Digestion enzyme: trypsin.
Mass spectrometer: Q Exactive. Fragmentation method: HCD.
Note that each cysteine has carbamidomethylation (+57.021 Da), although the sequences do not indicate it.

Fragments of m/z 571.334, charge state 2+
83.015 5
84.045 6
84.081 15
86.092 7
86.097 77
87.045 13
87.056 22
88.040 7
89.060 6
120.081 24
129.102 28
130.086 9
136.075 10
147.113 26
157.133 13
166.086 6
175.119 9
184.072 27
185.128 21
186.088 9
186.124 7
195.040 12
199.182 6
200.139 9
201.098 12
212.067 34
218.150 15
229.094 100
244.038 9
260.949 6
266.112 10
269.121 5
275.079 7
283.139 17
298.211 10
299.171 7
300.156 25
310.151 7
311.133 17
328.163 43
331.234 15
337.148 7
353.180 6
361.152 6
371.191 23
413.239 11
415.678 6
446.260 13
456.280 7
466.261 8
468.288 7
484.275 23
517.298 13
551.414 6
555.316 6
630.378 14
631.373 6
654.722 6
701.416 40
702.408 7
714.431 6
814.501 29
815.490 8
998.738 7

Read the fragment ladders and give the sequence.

At charge 2+, a precursor m/z of 571.334 gives a neutral mass of 1140.653 Da.

From a start of water plus a proton (19.018), the y ions read from the C-terminal end:
y1 147.113: +128.095 = K
y2 218.150: +71.037 = A
y3 331.234: +113.084 = L/I
y4 446.260: +115.026 = D
y5 517.298: +71.038 = A
y6 630.378: +113.080 = L/I
y7 701.416: +71.038 = A
y8 814.501: +113.085 = L/I
The whole peptide (MH+) lies 327.16 above the last y ion, matching an open gap

We read the b series from the N-terminus, starting from a proton (1.007):
b2 229.094: +228.087 = possibly M + P, or N + N (order not shown)
b3 328.163: +99.069 = V

Result: {228.087}VLALADLAK, incomplete where a mass is shown. L is written for L/I.

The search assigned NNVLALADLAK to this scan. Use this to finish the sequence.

Gap 228.087 -> NN (228.086)
Peptide mass: 1140.650 Da (calculated).

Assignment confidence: very high
Fragment matches: 84.081: Imm-K-NH3; 86.097: Imm-L/I; 87.056: a1; 88.040: Imm-D; 129.102: y1-H2O; 130.086: y1-NH3; 147.113: y1; 157.133: int LA-CO; 185.128: int LA; 200.139: y2-H2O; 201.098: a2; 212.067: b2-NH3; 218.150: y2; 229.094: b2; 298.211: int LAL; 300.156: int LAD; 310.151: b3-H2O; 311.133: b3-NH3; 328.163: b3; 331.234: y3; 371.191: int ALAD; 413.239: int LADL; 446.260: y4; 517.298: y5; 630.378: y6; 701.416: y7; 814.501: y8